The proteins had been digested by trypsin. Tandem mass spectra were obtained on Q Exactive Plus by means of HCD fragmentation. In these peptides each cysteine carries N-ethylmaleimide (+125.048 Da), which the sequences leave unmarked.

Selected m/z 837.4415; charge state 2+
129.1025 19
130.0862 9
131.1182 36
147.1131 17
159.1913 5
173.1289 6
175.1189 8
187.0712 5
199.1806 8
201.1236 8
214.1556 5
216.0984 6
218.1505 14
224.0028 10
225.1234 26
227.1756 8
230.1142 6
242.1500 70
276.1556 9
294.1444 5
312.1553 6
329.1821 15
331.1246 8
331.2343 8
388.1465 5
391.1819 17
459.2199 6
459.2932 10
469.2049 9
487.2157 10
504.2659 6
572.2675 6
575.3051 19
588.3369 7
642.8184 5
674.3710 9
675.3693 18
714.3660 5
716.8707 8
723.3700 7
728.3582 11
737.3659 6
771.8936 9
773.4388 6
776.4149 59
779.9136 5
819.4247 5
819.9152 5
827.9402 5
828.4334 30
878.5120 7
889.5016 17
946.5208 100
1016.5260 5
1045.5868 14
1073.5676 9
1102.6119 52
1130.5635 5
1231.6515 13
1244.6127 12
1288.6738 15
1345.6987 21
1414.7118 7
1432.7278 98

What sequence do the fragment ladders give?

The 2+ precursor at m/z 837.4415 corresponds to a neutral mass of 1672.868 Da.

Take water plus a proton (19.018) as the start and read the y series from the C-terminus:
y1 147.1131: +128.0953 = K
y2 218.1505: +71.0374 = A
y3 331.2343: +113.0838 = L/I
y4 459.2932: +128.0589 = Q
y5 588.3369: +129.0437 = E
y6 675.3693: +87.0324 = S
y7 776.4149: +101.0456 = T
y8 889.5016: +113.0867 = L/I
y9 946.5208: +57.0192 = G
y10 1045.5868: +99.0660 = V
y11 1102.6119: +57.0251 = G
y12 1231.6515: +129.0396 = E
y13 1288.6738: +57.0223 = G
y14 1345.6987: +57.0249 = G
y15 1432.7278: +87.0291 = S
Last y ion to whole peptide (MH+): 241.15 = perhaps L/I + Q (order unknown)

Start at 1.007 (a proton) and follow the b series from the N-terminus:
b2 242.1500: +241.1427 = perhaps L/I + Q (order unknown)
b3 329.1821: +87.0321 = S
b ion 572.2675: +243.0854 = perhaps D + Q, or E + N, or G + W (order unknown)
b ion 728.3582: +156.0907 = perhaps R, or G + V (order unknown)

Sequence with mass gaps: (241.1427 Da)SGGEGVGLTSEQLAK. L stands for leucine or isoleucine, which have the same mass.

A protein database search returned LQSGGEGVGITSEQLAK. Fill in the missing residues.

The gap of 241.1427 is LQ, calculated 241.143.
The peptide's calculated mass is 1672.863 Da.

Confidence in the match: high, 99%
Peak identities:
129.1025 y1-H2O
130.0862 y1-NH3
147.1131 y1
187.0712 internal GE
201.1236 y2-NH3
214.1556 a2
216.0984 internal QS
218.1505 y2
225.1234 b2-NH3
242.1500 b2
312.1553 b3-NH3
329.1821 b3
331.1246 internal SGGE
331.2343 y3
459.2932 y4
572.2675 b6
588.3369 y5
675.3693 y6
716.8707 y15²⁺
728.3582 b8
771.8936 y16-H2O²⁺
776.4149 y7
828.4334 parent-H2O²⁺
889.5016 y8
946.5208 y9
1045.5868 y10
1102.6119 y11
1231.6515 y12
1288.6738 y13
1345.6987 y14
1414.7118 y15-H2O
1432.7278 y15